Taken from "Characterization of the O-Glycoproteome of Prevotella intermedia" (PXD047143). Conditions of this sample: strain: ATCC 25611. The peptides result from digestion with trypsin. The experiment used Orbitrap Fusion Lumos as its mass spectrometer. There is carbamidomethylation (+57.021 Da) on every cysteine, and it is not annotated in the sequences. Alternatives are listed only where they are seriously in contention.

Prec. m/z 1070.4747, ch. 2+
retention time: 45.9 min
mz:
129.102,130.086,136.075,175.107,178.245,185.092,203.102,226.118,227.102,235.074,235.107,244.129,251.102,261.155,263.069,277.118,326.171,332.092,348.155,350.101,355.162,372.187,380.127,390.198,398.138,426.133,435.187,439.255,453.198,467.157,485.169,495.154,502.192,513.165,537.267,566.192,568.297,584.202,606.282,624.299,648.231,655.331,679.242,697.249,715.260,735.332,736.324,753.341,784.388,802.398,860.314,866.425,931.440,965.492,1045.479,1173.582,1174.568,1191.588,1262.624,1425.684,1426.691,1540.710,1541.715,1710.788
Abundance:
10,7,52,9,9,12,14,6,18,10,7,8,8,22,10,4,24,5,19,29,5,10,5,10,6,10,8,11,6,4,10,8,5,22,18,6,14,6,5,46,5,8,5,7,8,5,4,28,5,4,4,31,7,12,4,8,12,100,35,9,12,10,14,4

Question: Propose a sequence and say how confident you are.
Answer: TTYSM[Oxidation]DYAPEVLESFENK
Conf.: confident, 99%

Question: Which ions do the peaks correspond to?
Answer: 129.102 (y1-H2O), 130.086 (y1-NH3), 136.075 (Imm-Y), 175.107 (a2), 185.092 (b2-H2O), 203.102 (b2), 227.102 (PE internal), 235.074 (SM[Oxidation] internal), 235.107 (YA internal), 244.129 (y2-NH3), 251.102 (YS internal), 261.155 (y2), 263.069 (M[Oxidation]D internal), 277.118 (FE internal), 326.171 (PEV internal), 332.092 (SM[Oxidation]D-H2O internal), 348.155 (b3-H2O), 350.101 (SM[Oxidation]D internal), 372.187 (y3-H2O), 380.127 (YSM[Oxidation]-H2O internal), 390.198 (y3), 398.138 (YSM[Oxidation] internal), 426.133 (M[Oxidation]DY internal), 435.187 (b4-H2O), 439.255 (PEVL internal), 453.198 (b4), 513.165 (YSM[Oxidation]D internal), 537.267 (y4), 568.297 (PEVLE internal), 606.282 (y5-H2O), 624.299 (y5), 655.331 (PEVLES internal), 697.249 (b6-H2O), 715.260 (b6), 735.332 (y6-H2O), 753.341 (y6), 860.314 (b7-H2O), 866.425 (y7), 965.492 (y8), 1173.582 (y10-H2O), 1174.568 (y10-NH3), 1191.588 (y10), 1262.624 (y11), 1425.684 (y12), 1426.691 (y12 isotope), 1540.710 (y13), 1541.715 (y13 isotope), 1710.788 (y15-CH4SO)

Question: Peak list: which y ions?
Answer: y2, y3, y4, y5, y6, y7, y8, y10, y11, y12 and y13.

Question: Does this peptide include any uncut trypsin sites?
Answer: Missed cleavages: none.

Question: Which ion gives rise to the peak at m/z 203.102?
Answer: Assignment for m/z 203.102: b2, i.e. the first 2 residues (TT), charge 1+.

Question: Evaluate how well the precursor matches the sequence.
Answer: Error -0.3 ppm vs. calculated m/z 1070.4750.